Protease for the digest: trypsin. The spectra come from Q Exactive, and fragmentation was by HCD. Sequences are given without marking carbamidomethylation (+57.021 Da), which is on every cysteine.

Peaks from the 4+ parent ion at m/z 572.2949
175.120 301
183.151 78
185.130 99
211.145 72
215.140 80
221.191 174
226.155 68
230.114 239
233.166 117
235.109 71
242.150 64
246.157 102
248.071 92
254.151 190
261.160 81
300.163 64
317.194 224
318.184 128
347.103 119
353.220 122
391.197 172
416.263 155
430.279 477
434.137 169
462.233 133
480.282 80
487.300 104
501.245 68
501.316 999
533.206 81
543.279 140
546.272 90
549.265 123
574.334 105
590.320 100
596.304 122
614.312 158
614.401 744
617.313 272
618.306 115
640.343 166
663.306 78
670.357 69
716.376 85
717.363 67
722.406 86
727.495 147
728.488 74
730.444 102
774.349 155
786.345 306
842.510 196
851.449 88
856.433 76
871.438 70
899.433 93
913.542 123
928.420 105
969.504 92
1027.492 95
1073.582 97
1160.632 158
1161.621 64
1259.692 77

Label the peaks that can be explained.
| m/z | ion |
|---|---|
| 175.120 | y1 |
| 185.130 | LA internal |
| 230.114 | b2 |
| 242.150 | QL internal |
| 246.157 | y2 |
| 248.071 | SC internal |
| 254.151 | PGV internal |
| 317.194 | y3 |
| 347.103 | CAD internal |
| 353.220 | PGVV internal |
| 430.279 | y4 |
| 434.137 | SCAD internal |
| 501.316 | y5 |
| 543.279 | b5 |
| 596.304 | b6-H2O |
| 614.312 | b6 |
| 614.401 | y6 |
| 774.349 | b7 |
| 842.510 | y8 |
| 913.542 | y9 |
| 928.420 | b9 |
| 1027.492 | b10 |
| 1073.582 | y10 |
| 1259.692 | y12 |

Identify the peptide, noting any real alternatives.
TQLEAACPGVVSCADILALAAR (confidence 99%)

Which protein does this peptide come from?
Peroxidase 71 (PER71, Q43387, Arabidopsis thaliana), residues 114 to 135; it is shared, with other genes numbering 2.

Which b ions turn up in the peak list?
b2, b5, b6, b7, b9 and b10.

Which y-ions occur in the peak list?
y1, y2, y3, y4, y5, y6, y8, y9, y10 and y12.

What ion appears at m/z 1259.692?
Identity of m/z 1259.692: y12 - the last 12 residues (VSCADILALAAR), charge 1+.